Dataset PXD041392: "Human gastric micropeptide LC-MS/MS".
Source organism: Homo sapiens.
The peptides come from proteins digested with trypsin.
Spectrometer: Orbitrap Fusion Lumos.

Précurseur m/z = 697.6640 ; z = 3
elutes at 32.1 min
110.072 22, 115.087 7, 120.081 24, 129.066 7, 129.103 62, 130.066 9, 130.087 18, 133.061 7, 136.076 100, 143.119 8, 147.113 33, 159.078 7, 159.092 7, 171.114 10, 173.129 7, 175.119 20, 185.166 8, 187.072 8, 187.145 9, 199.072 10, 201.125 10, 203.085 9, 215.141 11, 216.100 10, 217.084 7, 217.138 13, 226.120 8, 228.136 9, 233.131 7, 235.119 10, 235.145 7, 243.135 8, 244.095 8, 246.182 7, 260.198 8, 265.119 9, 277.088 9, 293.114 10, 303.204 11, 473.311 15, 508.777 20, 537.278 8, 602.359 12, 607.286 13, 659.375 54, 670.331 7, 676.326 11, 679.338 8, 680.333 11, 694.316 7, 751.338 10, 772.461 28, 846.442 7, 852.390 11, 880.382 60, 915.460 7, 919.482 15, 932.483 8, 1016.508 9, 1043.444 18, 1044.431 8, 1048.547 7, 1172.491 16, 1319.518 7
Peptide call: RTGYESGEYEM[Oxidation]LGEGLGVK (confidence 99%)
PTMs: oxidation on M11
Elemental formula: C89H139N23O33S
Intensity explained: 63%
Bonds covered: 13 of 18
Neutral mass: 2089.970 Da
Order not shown by the fragments: R1-E5, G15-L16
Fragment annotation:
- 136.076: imm(Y)
- 129.103: y1-H2O
- 880.382: b8
- 659.375: y7
- 147.113: y1
- 772.461: y8
- 130.087: y1-NH3
- 1043.444: b9
- 1172.491: b10
- 473.311: y5
- 607.286: b5
- 602.359: y6
- 852.390: a8
- 303.204: y3
- 171.114: internal-LG
- 293.114: internal-YE
- 751.338: b7
- 199.072: internal-ES-H2O
- 265.119: internal-YE-CO
- 277.088: internal-EM[Oxidation]
- 228.136: internal-GLG
- 244.095: internal-GEG
- 187.072: internal-GE
- 143.119: internal-LG-CO
- 1048.547: y10
- 246.182: y2
- 694.316: b6
- 159.078: internal-TG
- 1319.518: b11
- 217.084: internal-ES